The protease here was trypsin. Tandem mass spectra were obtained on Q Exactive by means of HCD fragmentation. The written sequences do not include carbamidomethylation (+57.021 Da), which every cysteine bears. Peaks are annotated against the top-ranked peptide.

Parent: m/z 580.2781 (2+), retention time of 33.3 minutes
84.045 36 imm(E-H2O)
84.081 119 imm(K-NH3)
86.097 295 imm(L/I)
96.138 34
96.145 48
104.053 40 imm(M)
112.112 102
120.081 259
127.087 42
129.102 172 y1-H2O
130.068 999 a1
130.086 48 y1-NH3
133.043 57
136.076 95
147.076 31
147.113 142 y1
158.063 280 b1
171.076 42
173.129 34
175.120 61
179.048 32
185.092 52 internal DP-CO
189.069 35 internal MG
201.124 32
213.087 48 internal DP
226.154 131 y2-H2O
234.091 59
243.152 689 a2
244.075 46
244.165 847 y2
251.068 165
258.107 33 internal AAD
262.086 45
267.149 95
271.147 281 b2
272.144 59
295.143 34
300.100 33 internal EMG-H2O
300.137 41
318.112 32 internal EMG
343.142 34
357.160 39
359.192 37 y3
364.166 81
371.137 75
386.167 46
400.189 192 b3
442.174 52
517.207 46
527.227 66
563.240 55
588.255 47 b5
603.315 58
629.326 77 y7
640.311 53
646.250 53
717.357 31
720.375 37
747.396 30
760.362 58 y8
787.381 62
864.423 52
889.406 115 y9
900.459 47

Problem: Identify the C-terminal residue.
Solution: Lysine, K.

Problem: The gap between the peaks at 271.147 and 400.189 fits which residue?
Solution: It works out to 129.042, which fits glutamate (E) (residue mass 129.043).

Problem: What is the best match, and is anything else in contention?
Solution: (+26)-MIEMGAAADPK - strong